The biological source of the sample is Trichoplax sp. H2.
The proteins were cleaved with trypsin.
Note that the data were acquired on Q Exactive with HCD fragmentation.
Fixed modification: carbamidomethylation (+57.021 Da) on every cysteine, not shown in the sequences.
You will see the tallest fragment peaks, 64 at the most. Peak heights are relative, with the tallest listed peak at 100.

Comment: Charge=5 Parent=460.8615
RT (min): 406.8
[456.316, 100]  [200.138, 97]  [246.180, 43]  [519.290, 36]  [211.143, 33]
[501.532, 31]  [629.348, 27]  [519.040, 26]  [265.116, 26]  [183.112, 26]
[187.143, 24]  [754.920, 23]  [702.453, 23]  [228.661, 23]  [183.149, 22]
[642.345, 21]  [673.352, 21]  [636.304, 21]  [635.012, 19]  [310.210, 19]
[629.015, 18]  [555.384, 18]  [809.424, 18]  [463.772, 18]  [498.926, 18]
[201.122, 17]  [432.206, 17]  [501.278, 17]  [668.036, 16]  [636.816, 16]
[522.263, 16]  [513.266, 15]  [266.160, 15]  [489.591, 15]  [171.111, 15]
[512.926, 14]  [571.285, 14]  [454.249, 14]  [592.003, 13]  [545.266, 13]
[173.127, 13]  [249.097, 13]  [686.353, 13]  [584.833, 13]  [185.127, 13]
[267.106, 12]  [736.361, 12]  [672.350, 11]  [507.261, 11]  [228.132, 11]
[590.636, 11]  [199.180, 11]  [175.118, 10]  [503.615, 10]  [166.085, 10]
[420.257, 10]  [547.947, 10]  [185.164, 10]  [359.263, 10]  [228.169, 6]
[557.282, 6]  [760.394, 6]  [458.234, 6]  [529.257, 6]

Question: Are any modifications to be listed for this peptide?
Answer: Nope.

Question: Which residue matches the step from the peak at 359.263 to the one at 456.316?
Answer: Observed 97.053, residue mass 97.053, matched to proline (P).

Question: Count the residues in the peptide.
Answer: It contains 20 residues.

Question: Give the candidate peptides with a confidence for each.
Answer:
1. NIAVEHKPKDLESHFVPLVK | 99%

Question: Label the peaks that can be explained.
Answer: 171.111 is AV internal; 183.149 is PL-CO internal; 185.127 is IA internal; 200.138 is a2; 211.143 is PL internal; 228.132 is b2; 228.169 is y2-H2O; 228.661 is y4++; 246.180 is y2; 249.097 is EH-H2O internal; 266.160 is HK internal; 267.106 is EH internal; 310.210 is VPL internal; 359.263 is y3; 420.257 is y7++; 456.316 is y4; 463.772 is y8++; 503.615 is y13+++; 519.290 is y9-H2O++; 555.384 is y5; 584.833 is y10++; 592.003 is y15+++; 635.012 is y16+++; 642.345 is y11++; 668.036 is y17+++; 702.453 is y6; 754.920 is y13++